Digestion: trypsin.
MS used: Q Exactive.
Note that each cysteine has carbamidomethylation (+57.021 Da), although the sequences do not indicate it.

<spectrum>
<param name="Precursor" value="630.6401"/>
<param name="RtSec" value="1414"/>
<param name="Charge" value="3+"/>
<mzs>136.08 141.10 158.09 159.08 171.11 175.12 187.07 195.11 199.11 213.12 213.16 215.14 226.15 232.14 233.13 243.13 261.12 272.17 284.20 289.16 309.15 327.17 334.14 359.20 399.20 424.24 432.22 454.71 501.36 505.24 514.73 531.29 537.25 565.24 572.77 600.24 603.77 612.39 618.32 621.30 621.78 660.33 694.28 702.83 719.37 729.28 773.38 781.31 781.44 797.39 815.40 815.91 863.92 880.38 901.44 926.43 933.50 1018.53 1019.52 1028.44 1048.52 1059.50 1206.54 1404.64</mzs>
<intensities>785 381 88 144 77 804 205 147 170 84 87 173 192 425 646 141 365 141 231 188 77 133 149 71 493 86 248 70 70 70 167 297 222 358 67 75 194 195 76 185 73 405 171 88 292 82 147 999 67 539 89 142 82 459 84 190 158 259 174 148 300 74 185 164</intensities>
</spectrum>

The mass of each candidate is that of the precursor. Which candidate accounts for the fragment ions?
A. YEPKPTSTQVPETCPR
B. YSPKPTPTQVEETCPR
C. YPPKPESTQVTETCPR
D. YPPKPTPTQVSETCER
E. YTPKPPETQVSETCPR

D

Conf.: 0.99
Peak identities:
mz,ion
136.08,imm(Y)
158.09,y1-NH3
175.12,y1
233.13,a2
261.12,b2
309.15,internal-PTQ-H2O
327.17,internal-PTQ
565.24,y4
603.77,y10++
694.28,y5
702.83,y12++
781.31,y6
815.40,y14++
863.92,y15++
880.38,y7
1206.54,y10
1404.64,y12